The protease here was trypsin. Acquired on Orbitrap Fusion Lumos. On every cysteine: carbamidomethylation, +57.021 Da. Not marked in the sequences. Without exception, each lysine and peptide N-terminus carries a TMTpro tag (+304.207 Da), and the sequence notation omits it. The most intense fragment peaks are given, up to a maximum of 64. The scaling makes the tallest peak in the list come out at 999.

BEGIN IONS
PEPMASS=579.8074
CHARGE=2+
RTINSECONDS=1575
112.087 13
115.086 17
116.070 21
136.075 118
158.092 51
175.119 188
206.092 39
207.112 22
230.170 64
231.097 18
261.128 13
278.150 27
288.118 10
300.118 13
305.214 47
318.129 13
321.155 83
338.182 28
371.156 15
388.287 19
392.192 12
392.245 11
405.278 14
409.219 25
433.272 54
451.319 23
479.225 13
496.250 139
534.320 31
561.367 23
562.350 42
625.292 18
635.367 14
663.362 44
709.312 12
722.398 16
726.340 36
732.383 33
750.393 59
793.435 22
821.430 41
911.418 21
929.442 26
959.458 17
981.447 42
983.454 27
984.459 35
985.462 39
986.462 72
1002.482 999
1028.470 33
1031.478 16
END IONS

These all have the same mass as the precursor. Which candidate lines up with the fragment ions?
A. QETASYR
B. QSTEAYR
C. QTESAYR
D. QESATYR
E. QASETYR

(C)
The counts of b and y ions that match are 7 for A, 7 for B, 11 for C, 5 for D and 5 for E.

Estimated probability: 0.99
Explained peaks: y1 175.119 | y2 338.182 | y3 409.219 | y4 496.250 | y5 625.292 | y6 726.340 | b1 433.272 | b2 534.320 | b3 663.362 | b4 750.393 | b5 821.430 | y1-17 158.092 | y2-17 321.155 | y3-17 392.192 | y4-17 479.225 | y6-17 709.312 | b4-18 732.383 | a1 405.278 | a3 635.367 | a4 722.398 | a5 793.435 | internal-ESA 288.118 | internal-TES-18 300.118 | internal-TES 318.129 | imm(R-17) 112.087 | imm(Y) 136.075 | tag ion 305.214